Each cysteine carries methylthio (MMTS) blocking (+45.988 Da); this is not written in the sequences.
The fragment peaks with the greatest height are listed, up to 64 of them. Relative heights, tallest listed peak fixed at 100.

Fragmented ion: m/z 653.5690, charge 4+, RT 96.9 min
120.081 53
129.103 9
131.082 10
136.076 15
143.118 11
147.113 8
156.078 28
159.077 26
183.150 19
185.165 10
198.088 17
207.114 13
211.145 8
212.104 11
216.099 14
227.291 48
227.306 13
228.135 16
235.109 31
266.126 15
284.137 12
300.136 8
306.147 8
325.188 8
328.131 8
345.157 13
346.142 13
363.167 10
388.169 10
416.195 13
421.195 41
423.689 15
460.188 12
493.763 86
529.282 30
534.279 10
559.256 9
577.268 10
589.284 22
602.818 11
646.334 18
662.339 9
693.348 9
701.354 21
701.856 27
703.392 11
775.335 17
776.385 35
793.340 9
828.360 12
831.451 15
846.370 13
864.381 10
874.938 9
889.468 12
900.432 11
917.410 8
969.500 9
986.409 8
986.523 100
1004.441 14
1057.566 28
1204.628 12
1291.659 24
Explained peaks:
986.523 y8
493.763 y8^2
120.081 imm(F)
421.195 y3
776.385 y6
235.109 int SF
529.282 y9^2
1057.566 y9
156.078 y1
701.856 y12-17^2
159.077 b2
1291.659 y11
701.354 y12-18^2
183.150 int PI-28
646.334 y11^2
198.088 int QS-18
775.335 b8-18
228.135 int VQ
266.126 y2-18
216.099 int QS
1004.441 b11-18
345.157 int QSF-18
846.370 b9-18
207.114 int SF-28
346.142 int MVD
1204.628 y10
460.188 b5-18
889.468 y7
284.137 y2
602.818 y10^2
703.392 int PINQIH
363.167 int QSF
864.381 b9
577.268 b6
131.082 a2
534.279 y4
662.339 y5
793.340 b8
969.500 y8-17
559.256 b6-18
917.410 b10-18
325.188 int PIN
306.147 int SFA
211.145 int PI
First choice: TGTSMVDTAASAVQSFAPINQIHQH
Estimated confidence: high, 99%
PTMs: none; Calculated monoisotopic mass: 2610.2496 Da; Share of listed intensity explained: 77%; Bonds covered: 15 of 24; Protein match: Oil body-associated protein 1A (OBAP1A, Q9ZVY7); Organism: Arabidopsis thaliana; Observed mass: 2610.247 Da; Peptide ends: one end was not made by the enzyme; Order taken from the database: T1-G2, T3-V6, D7-T8, A10-Q14

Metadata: Species of origin: Arabidopsis thaliana. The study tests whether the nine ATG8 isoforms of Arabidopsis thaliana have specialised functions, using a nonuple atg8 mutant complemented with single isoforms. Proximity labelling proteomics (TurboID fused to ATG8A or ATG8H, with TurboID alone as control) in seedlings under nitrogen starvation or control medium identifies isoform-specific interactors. The sample: strain: Col-0; material: seedlings, 7-day-old; extract: streptavidin pull-down of biotinylated proteins, on-bead trypsin digest. Digestion enzyme: trypsin. Recorded with HCD fragmentation (instrument: Orbitrap Exploris 480).